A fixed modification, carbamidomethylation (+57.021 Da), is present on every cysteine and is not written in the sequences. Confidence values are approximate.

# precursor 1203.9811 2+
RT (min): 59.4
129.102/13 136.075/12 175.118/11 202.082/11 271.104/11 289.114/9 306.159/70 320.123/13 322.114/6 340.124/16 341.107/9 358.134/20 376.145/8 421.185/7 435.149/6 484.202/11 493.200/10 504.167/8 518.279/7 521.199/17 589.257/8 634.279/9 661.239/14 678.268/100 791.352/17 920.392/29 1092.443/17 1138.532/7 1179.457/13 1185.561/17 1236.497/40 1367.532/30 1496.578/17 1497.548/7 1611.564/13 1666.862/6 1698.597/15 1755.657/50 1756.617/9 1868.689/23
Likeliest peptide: SNSSYLGSDEMGSGDELPCDMR
Estimated confidence: 0.99
Mods: only the fixed ones
Calculated monoisotopic mass: 2405.9410 Da
Mass error: +2.8 ppm
Intensity explained: 70%
Species: Homo sapiens
What each peak is: 136.075 [imm. Y], 175.118 [y1], 202.082 [b2], 271.104 [b3-H2O], 289.114 [b3], 306.159 [y2], 358.134 [b4-H2O], 376.145 [b4], 421.185 [y3], 521.199 [b5-H2O], 634.279 [b6-H2O], 661.239 [y5-NH3], 678.268 [y5], 791.352 [y6], 920.392 [y7], 1092.443 [y9], 1236.497 [y11], 1367.532 [y12], 1496.578 [y13], 1755.657 [y16]

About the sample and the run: Taxonomy: Homo sapiens. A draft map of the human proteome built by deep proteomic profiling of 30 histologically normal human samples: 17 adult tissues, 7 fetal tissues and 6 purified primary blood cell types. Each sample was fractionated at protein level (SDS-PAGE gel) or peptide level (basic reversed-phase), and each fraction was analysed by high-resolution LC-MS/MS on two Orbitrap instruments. The sample: clinical group: histologically normal; time: adult; material: B cells; extract: basic reversed-phase peptide fractionation; method: basic reversed-phase fractionation, LTQ Orbitrap Elite; fraction: 19. The sample was digested using trypsin. How were the ions fragmented? By HCD.